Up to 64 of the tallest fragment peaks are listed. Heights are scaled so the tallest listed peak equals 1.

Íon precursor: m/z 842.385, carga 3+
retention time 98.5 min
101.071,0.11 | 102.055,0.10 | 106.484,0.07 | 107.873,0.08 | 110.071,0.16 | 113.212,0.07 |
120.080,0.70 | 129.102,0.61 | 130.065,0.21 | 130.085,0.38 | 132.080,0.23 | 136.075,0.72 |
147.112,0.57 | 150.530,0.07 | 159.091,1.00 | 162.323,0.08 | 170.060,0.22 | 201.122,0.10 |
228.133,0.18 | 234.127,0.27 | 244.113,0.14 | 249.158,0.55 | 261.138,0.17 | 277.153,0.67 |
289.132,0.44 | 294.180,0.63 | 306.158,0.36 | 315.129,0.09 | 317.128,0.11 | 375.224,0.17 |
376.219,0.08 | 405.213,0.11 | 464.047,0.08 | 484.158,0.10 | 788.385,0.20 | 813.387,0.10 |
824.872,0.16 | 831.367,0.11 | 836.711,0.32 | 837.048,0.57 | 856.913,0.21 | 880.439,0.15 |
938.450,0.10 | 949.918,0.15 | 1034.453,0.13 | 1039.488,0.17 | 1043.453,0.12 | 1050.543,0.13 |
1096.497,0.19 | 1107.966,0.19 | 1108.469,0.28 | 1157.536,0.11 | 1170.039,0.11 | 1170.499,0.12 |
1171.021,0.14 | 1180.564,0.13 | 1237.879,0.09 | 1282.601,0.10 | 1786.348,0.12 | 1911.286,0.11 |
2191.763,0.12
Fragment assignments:
- 147.112: y1 +K
- 294.180: y2 +F
- 306.158: y5²⁺ +STE
- 1157.536: y10
- 788.385: y13²⁺ +YVR
- 856.913: y14²⁺ +H
- 938.450: y15²⁺ +Y
- 1096.497: y18²⁺ +DSN
- 1170.039: y19²⁺ +F
- 129.102: y1-H2O
- 130.085: y1-NH3
- 277.153: y2-NH3
- 405.213: y3-H2O
- 1043.453: y9-NH3
- 1107.966: b18-NH3²⁺
- 836.711: p-NH3³⁺
- 102.055: Imm-E
- 110.071: Imm-H
- 120.080: Imm-F
- 136.075: Imm-Y
- 159.091: Imm-W
- 837.048: p-NH3³⁺ 13C
- 1108.469: b18-NH3²⁺ 13C
Interpretation: WFDSNYHYVRPTFSNSTEFK
Assignment confidence: high, 90%
Molecular formula: C118H157N29O34
Calculated mass: 2524.1448 Da
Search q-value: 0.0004
Protein match: 5-methyltetrahydropteroyltriglutamate--homocysteine S-methyltransferase (DASC09_046730, A0AAV5QT74)
Neutral mass: 2524.133 Da

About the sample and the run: This sample is of Saccharomycopsis capsularis origin. Protease for the digest: trypsin. Peptides were fragmented with HCD and the spectra were recorded on Q Exactive.